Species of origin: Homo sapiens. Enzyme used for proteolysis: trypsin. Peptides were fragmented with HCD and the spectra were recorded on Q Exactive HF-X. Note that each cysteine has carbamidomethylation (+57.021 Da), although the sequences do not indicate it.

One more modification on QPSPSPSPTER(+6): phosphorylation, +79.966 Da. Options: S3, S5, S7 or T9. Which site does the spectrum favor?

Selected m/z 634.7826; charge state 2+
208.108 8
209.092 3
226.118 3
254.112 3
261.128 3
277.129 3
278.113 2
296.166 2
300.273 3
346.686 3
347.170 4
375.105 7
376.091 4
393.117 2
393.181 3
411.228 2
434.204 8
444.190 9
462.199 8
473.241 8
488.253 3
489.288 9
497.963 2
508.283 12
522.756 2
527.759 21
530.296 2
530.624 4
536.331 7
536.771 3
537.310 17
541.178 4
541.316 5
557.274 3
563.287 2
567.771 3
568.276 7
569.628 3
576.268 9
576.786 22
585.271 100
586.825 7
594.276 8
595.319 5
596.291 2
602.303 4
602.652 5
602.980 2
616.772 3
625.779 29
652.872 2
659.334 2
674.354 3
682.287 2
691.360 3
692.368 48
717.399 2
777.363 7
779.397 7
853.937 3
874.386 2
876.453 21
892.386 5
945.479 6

Judged by b3 at 393.117, y7 at 779.397 and y8 at 876.453, the fit is to S3 and not to S5. The ions y6 at 692.368, y7 at 779.397 and y8 at 876.453 fit S3 and not S7. y4 at 508.283, y6 at 692.368 and y8 at 876.453 will fit S3 but will not fit T9. The site is S3: QPS(ph)PSPSPTER(+6).

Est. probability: 99%
Peaks accounted for:
208.11 b2-H2O
209.09 b2-NH3
226.12 b2
346.69 y6^2+
375.11 b3-H2O
376.09 b3-NH3
393.12 b3
411.23 y3
473.24 y9-H3PO4^2+
508.28 y4
576.27 b6-H3PO4
595.32 y5
625.78 p-H2O^2+
674.35 y6-H2O
692.37 y6
779.40 y7
876.45 y8
945.48 y9-H3PO4